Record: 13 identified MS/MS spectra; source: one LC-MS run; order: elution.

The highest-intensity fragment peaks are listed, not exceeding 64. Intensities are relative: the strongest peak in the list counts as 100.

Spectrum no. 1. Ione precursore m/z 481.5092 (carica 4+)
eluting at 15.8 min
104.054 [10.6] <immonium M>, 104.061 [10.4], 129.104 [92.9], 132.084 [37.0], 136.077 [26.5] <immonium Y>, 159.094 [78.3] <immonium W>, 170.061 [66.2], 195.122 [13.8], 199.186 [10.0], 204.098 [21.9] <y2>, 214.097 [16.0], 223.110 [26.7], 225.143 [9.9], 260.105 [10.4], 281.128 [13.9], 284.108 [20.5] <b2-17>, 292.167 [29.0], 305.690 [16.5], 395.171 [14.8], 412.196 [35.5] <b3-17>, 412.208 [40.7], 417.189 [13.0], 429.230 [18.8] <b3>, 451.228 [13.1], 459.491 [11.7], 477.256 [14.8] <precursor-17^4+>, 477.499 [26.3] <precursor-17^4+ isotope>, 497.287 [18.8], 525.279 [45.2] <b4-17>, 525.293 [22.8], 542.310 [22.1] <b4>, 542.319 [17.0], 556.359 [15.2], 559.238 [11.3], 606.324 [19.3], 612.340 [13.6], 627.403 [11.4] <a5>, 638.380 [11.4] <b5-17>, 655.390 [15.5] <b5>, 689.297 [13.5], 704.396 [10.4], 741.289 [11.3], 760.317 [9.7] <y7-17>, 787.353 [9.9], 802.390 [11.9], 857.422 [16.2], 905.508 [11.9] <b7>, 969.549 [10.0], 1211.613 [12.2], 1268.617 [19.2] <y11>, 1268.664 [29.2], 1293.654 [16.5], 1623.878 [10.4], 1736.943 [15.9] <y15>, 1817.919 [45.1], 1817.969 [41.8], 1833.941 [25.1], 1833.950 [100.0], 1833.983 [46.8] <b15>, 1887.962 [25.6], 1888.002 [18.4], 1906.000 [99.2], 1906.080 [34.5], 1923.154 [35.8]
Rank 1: WNKILSYKIGKEMQNA
Reliability: fairly confident
Runners-up: none found
Error: -0.4 ppm | Bond coverage: 7 of 15

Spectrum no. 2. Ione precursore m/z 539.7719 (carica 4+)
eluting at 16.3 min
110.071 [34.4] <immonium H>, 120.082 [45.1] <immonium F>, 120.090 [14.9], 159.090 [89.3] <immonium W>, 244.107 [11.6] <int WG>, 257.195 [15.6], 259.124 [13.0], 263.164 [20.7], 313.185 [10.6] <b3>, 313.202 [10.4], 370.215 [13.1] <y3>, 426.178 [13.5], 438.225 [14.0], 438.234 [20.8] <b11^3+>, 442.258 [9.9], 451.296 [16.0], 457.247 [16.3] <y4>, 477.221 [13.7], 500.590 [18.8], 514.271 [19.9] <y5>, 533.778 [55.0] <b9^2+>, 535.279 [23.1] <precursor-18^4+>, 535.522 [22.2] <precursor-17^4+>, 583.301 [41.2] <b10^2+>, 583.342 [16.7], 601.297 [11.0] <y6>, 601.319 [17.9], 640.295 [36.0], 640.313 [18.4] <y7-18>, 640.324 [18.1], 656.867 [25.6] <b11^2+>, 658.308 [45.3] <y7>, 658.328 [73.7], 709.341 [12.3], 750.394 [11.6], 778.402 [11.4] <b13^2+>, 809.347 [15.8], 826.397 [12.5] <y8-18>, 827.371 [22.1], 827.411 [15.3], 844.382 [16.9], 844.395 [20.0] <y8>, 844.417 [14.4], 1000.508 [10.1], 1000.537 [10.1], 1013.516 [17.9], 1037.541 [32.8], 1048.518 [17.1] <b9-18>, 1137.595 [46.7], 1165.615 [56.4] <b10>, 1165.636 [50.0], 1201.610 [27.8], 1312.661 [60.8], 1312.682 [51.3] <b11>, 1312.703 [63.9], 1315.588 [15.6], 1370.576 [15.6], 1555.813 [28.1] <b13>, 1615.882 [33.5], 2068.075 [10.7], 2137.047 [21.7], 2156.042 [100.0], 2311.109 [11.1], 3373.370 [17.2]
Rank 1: SPKESPFRHVFWGSGSHTL
Reliability: confident
Runners-up: none found
Error: -0.7 ppm | Bond coverage: 9 of 18

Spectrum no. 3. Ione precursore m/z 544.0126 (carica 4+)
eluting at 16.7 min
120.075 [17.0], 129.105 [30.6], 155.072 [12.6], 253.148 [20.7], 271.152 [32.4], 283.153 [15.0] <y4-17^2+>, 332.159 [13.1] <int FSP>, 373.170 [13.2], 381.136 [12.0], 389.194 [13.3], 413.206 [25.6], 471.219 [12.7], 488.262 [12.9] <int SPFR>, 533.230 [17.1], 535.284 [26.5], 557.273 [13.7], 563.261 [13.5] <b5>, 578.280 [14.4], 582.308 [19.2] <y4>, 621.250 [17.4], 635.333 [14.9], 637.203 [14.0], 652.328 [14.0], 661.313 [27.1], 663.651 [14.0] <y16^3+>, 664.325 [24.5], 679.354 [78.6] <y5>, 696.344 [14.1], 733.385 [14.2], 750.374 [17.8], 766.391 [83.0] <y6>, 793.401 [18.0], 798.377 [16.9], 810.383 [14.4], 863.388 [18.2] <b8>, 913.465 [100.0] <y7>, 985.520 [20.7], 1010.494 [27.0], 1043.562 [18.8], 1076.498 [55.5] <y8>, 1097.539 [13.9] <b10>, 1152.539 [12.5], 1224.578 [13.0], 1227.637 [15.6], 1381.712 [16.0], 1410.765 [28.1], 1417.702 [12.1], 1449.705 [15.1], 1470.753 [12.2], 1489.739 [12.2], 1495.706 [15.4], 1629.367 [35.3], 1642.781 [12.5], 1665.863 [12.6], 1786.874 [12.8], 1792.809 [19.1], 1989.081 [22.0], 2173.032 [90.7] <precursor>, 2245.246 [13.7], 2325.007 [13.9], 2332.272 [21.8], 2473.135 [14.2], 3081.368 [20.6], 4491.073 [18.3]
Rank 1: SPYQSRGSPHYFSPFRPY
Reliability: fairly confident
Runners-up: none found
Error: +1.6 ppm | Bond coverage: 8 of 17

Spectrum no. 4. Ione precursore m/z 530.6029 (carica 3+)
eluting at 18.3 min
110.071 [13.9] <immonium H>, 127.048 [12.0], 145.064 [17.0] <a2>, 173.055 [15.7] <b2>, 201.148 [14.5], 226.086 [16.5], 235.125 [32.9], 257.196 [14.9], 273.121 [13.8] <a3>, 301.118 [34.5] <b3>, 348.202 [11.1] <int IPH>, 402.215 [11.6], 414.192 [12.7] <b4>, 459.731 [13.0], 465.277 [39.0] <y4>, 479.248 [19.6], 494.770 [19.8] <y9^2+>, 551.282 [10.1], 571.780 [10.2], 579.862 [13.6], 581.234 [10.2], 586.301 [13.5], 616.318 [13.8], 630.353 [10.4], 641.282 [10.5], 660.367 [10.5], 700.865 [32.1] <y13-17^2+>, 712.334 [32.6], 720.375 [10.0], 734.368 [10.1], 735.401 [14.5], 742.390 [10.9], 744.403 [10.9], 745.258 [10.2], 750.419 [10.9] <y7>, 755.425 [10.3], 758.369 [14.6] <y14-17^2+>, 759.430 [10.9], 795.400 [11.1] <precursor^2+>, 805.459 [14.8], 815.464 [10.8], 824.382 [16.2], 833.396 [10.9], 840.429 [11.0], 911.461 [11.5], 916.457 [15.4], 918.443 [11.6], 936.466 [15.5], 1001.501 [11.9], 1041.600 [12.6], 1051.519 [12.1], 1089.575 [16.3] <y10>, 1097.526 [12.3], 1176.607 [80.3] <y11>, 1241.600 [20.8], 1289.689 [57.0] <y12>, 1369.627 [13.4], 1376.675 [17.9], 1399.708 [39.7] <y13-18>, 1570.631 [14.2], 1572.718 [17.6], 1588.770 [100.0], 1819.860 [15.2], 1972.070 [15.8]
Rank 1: GDQLSTHTDGIPHLV
Reliability: confident
Runners-up: none found
Error: +1.5 ppm | Bond coverage: 7 of 14

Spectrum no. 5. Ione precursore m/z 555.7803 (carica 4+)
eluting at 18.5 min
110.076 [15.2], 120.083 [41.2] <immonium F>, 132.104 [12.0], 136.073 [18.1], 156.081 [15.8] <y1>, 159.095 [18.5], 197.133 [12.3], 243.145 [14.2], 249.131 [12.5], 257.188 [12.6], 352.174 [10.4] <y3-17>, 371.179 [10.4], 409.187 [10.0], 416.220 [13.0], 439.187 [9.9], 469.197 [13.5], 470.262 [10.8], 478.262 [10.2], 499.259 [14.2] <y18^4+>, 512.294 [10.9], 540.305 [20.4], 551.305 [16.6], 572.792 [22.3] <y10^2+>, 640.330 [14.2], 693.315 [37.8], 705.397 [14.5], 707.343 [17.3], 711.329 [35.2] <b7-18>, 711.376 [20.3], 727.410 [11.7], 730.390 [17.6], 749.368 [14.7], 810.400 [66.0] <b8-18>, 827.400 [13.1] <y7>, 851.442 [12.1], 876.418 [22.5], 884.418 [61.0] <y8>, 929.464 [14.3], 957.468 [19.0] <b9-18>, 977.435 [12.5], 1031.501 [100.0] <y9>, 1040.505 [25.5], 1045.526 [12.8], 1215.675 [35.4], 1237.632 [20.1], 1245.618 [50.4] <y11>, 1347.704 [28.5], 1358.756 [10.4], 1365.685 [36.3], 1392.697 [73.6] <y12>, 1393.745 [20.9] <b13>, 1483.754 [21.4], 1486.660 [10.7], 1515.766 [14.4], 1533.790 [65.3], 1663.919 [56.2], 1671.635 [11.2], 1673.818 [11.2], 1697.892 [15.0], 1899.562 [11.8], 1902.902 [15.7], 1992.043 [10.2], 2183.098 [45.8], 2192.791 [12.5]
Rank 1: EPGEKSTVFTIFGSNKENVH
Reliability: fairly confident
Runners-up: none found
Error: +2.8 ppm | Bond coverage: 8 of 19

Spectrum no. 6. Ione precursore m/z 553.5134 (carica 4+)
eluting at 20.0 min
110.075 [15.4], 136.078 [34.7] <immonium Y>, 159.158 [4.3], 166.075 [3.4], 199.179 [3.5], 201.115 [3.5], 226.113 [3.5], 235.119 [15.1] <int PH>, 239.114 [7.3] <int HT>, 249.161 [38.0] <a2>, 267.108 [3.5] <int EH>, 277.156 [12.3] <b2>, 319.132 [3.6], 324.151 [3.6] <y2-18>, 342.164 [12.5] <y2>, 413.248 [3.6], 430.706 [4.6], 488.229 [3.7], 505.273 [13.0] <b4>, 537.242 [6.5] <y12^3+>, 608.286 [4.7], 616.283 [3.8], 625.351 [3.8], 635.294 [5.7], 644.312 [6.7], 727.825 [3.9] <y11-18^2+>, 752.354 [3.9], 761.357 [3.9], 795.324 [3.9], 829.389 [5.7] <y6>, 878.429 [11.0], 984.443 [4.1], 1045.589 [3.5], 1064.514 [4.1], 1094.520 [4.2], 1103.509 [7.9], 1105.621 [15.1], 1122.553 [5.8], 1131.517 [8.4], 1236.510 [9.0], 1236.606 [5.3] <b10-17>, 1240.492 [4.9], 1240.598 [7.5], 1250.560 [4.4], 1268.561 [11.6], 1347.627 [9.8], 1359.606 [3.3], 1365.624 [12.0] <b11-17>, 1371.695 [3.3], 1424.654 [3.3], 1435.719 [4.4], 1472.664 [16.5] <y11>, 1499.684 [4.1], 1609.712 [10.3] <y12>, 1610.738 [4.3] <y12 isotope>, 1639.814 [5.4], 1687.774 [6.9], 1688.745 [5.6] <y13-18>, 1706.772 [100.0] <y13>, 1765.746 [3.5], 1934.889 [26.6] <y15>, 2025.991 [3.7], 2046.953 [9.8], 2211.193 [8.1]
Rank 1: YLIDPHTQREEPFNEHW
Reliability: fairly confident
Runners-up: none found
Error: +2.9 ppm | Bond coverage: 6 of 16

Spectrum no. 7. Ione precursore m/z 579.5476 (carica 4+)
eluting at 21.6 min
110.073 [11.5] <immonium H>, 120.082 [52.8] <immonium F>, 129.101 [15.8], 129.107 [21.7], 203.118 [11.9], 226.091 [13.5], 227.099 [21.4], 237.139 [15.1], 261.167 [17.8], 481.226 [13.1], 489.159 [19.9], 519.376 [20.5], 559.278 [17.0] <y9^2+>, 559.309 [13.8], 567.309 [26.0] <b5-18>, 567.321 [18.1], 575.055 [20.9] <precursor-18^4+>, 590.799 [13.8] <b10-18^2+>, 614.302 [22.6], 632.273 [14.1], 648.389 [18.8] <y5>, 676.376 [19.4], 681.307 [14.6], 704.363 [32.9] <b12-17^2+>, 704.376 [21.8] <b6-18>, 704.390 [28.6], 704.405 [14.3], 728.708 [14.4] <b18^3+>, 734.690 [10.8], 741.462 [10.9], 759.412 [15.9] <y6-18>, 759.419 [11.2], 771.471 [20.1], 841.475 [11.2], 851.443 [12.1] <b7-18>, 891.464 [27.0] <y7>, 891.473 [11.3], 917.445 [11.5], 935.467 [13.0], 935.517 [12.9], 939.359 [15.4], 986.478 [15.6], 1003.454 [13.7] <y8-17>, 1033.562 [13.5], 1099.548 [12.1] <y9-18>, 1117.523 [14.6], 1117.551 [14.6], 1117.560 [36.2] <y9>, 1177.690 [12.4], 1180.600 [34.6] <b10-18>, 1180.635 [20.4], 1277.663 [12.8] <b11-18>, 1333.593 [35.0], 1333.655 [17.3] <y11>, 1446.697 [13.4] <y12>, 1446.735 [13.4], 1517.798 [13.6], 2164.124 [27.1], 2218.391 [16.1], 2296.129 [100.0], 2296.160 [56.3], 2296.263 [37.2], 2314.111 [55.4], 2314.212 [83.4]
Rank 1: EDLKVHFLTDPENEMKEKL
Reliability: fairly confident
Runners-up: none found
Error: +4.2 ppm | Bond coverage: 6 of 18

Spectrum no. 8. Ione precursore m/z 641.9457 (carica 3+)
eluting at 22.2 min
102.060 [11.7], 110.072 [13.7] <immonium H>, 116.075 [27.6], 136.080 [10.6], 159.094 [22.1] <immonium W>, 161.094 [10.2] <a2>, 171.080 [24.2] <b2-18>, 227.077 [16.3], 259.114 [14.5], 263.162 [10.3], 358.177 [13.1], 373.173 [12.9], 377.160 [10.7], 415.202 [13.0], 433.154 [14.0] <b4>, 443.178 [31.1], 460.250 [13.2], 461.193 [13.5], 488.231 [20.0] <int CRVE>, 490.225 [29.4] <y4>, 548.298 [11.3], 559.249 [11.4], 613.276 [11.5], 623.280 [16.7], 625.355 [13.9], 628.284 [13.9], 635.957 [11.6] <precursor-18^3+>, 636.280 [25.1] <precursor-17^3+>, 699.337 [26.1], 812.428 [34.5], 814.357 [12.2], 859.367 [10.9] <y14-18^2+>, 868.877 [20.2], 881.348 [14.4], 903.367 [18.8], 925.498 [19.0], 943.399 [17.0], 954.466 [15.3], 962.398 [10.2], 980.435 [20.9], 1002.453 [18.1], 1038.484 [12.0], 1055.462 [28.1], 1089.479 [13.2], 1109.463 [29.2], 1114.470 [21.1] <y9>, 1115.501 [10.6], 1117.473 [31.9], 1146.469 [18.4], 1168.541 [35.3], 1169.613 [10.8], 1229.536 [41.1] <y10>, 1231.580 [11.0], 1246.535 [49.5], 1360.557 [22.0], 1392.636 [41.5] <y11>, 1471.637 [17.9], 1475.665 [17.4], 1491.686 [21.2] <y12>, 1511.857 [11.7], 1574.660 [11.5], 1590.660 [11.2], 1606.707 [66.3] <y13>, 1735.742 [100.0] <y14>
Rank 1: STEDVYDCRVEHWGLD
Reliability: fairly confident
Runners-up: none found
Error: +2.5 ppm | Bond coverage: 7 of 15

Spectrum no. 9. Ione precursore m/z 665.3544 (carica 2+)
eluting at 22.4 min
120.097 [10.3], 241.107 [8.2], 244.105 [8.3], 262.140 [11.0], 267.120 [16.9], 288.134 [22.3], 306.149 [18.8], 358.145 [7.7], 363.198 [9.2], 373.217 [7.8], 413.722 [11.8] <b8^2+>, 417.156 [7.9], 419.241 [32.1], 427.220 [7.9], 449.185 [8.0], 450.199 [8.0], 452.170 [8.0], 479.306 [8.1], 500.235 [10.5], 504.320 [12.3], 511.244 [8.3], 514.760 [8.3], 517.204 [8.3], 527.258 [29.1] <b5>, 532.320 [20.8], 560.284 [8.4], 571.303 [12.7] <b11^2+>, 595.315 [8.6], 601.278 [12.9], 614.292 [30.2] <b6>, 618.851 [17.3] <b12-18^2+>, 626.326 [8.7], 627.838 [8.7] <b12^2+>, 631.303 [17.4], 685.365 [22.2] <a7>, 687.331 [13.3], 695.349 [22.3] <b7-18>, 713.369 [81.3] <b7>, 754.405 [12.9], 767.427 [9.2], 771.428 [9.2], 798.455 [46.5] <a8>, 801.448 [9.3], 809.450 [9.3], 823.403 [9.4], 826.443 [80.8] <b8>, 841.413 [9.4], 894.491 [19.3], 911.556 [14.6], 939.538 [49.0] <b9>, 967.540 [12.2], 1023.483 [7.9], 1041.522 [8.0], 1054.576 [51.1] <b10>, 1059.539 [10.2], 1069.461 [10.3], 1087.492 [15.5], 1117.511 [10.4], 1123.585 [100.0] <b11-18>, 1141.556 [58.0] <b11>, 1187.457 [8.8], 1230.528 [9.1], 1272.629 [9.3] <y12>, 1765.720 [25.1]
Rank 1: GRTPDSVIIDSLG
Reliability: confident
Runners-up: none found
Error: +0.5 ppm | Bond coverage: 9 of 12

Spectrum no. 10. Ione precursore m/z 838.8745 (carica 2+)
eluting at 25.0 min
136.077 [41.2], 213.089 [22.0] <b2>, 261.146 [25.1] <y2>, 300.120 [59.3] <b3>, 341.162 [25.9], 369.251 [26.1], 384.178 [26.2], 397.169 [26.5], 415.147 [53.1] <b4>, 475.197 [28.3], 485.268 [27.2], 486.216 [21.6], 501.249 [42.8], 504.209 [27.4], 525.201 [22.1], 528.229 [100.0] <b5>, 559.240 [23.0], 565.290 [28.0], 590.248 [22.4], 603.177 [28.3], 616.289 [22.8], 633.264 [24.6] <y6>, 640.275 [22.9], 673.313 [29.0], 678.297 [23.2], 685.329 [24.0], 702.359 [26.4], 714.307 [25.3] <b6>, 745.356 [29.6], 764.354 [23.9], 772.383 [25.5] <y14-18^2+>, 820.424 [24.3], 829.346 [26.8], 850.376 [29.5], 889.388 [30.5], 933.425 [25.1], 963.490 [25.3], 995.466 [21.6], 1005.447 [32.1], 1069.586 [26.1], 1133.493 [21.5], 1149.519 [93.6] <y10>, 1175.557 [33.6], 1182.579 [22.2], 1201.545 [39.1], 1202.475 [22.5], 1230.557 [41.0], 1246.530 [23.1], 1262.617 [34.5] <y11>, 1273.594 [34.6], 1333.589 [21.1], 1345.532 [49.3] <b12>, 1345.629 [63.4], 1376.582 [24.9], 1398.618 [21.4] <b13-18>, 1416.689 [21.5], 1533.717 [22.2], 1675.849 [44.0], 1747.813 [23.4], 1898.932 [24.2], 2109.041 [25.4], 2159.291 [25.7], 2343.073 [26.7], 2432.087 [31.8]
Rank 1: DPSDLWSRSDGEAEL
Reliability: confident
Runners-up: none found
Error: +1.1 ppm | Bond coverage: 8 of 14

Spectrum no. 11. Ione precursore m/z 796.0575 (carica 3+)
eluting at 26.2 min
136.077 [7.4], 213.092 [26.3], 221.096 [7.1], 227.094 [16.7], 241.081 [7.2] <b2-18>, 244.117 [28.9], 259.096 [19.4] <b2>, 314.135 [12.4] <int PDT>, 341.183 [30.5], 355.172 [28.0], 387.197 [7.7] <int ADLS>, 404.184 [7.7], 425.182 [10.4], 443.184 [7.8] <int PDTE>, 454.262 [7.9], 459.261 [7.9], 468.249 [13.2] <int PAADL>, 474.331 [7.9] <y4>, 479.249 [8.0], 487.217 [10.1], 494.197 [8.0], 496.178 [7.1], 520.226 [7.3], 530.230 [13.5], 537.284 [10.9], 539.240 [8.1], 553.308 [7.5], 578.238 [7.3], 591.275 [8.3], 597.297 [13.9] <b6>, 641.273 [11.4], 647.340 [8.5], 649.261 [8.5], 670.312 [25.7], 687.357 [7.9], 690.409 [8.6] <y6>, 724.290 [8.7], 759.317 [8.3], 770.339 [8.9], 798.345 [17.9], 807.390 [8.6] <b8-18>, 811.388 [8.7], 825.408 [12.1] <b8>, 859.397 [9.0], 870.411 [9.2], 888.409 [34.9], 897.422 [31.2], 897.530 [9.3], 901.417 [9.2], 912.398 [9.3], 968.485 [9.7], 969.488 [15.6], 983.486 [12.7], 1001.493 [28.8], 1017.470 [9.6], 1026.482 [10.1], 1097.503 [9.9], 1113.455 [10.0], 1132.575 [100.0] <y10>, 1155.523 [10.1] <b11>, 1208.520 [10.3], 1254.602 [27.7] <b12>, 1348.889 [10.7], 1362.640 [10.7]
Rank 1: EEVPAADLSDQVPDTESETKIL
Reliability: fairly confident
Runners-up: none found
Error: +3.0 ppm | Bond coverage: 7 of 21

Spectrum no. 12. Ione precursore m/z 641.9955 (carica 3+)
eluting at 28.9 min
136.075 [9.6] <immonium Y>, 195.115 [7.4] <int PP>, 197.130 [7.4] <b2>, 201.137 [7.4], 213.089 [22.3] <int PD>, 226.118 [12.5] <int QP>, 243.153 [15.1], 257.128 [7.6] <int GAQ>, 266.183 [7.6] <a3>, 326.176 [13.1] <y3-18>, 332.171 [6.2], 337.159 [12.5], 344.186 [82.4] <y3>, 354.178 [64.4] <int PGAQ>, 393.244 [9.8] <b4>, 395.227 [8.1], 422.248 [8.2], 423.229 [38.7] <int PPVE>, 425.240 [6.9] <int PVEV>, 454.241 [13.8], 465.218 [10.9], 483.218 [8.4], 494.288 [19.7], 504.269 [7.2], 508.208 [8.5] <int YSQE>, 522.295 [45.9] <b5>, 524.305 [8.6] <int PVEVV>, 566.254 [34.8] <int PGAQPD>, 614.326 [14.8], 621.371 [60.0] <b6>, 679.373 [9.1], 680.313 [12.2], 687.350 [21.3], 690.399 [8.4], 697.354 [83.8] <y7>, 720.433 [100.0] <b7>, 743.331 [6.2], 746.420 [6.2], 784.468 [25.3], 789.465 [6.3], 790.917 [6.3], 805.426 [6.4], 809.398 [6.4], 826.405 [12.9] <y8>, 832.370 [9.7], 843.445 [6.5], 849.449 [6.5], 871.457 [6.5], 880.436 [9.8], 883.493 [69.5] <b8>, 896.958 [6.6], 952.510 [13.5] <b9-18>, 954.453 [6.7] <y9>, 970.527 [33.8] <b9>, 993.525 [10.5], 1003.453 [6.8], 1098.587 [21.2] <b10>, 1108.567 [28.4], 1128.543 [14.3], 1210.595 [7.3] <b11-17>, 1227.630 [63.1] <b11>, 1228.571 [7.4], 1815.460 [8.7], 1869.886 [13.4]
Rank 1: VPPVEVVYSQEPGAQPDL
Reliability: confident
Runners-up: none found
Error: +1.1 ppm | Bond coverage: 10 of 17

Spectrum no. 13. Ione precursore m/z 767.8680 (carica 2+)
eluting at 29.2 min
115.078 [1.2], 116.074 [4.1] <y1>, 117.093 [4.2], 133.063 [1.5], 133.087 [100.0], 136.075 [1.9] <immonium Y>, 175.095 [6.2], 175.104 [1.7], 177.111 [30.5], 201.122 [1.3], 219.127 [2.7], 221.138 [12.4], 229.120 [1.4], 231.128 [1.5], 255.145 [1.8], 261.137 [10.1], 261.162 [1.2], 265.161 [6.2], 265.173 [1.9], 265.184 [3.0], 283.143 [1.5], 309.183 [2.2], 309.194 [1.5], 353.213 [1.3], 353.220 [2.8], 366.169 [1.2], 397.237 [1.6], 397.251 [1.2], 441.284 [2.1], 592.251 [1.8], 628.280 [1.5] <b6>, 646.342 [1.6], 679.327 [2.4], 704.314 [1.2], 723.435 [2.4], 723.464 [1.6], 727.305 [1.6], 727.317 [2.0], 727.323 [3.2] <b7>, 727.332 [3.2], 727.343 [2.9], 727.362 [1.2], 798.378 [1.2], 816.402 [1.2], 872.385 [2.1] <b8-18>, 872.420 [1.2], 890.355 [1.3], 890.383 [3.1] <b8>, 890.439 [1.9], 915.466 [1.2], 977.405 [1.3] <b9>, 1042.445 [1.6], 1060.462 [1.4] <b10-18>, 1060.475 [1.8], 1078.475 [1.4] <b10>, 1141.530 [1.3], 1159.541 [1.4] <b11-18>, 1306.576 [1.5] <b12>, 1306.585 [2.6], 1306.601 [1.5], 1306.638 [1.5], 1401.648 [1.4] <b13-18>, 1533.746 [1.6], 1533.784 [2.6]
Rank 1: EDPANTVYSTVEIP
Reliability: fairly confident
Runners-up: none found
Error: +1.0 ppm | Bond coverage: 7 of 13

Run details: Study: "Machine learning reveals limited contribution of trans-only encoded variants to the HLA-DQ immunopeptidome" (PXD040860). Species: Homo sapiens. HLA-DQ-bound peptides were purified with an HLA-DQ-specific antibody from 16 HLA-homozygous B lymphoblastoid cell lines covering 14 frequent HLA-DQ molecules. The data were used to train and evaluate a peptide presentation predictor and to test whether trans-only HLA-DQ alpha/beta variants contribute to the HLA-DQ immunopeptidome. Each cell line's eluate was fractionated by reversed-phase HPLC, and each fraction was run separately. The peptides were measured without protease digestion. MS/MS acquired on TripleTOF 5600.